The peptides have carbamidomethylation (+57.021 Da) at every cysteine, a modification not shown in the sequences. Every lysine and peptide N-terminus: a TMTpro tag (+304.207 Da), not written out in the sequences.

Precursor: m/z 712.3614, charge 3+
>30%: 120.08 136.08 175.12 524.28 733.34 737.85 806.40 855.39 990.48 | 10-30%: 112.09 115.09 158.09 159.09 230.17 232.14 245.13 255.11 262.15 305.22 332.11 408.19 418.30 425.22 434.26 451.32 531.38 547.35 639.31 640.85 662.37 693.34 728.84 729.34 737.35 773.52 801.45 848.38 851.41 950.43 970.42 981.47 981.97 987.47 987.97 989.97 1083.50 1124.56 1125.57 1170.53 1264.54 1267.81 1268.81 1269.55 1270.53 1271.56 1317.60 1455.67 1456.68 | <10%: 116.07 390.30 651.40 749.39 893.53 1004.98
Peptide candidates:
1. ELDRFSLDSEDVYSR: very high
Mods: only the fixed ones
Theoretical neutral mass: 2134.0503 Da
Cleavages seen: 13 of 14
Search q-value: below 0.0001
Observed mass: 2134.062 Da
Explained peaks: 175.12: y1; 262.15: y2; 425.22: y3; 524.28: y4; 639.31: y5; 855.39: y7; 970.42: y8; 1083.50: y9; 1170.53: y10; 1317.60: y11; 737.35: y12^2; 851.41: y14^2; 434.26: b1; 547.35: b2; 662.37: b3; 640.85: b8^2; 806.40: b11^2; 158.09: y1-NH3; 245.13: y2-NH3; 408.19: y3-NH3; 1456.68: y12-NH3; 728.84: y12-NH3^2; 801.45: b4-NH3; 332.11: internal DSE; 112.09: immonium R-NH3; 120.08: immonium F; 136.08: immonium Y; 305.22: intact tag; 729.34: y12-NH3^2 13C; 737.85: y12^2 13C

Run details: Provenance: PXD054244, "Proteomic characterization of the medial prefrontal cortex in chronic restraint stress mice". The sample was prepared from Mus musculus. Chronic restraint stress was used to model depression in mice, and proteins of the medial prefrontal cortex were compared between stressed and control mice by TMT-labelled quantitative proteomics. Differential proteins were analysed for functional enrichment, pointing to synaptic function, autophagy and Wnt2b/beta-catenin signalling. Recorded for this sample: material: medial prefrontal cortex. The protease here was trypsin. The instrument was Orbitrap Fusion Lumos.